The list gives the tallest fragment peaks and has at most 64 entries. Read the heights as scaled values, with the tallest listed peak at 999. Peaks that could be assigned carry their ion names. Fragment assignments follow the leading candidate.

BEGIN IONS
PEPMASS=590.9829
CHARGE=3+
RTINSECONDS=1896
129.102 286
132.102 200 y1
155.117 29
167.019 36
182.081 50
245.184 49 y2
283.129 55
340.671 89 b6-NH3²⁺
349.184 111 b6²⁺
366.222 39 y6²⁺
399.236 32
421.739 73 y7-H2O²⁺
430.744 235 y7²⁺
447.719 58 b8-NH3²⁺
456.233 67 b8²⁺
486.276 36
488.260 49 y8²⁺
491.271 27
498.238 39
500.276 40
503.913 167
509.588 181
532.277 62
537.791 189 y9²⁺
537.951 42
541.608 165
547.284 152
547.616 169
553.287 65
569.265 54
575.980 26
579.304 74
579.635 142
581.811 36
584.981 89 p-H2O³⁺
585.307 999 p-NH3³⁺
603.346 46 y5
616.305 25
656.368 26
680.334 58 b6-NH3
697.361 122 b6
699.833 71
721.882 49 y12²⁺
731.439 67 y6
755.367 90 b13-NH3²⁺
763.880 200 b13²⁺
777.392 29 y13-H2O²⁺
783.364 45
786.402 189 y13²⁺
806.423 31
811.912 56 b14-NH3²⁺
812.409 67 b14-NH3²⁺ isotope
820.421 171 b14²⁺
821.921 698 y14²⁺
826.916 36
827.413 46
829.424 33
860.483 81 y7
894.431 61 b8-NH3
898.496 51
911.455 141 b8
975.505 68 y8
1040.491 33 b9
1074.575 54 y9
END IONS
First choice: KAERPDVDEKRSDLL (near certain)
Modifications: none | Chemical formula: C74H127N23O27 | Precursor mass error: -0.2 ppm | Share of listed intensity explained: 66% | Bonds covered: 10 of 14 | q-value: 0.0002

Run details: This sample is of Homo sapiens origin. Conditions of this sample: material: prefrontal cortex, sarkosyl-insoluble filament extract; clinical group: FTLD-TDP type C; extract: sarkosyl-insoluble, chymotrypsin digest; fraction: 1. Enzyme used for proteolysis: chymotrypsin. Setup: Q Exactive Plus, HCD.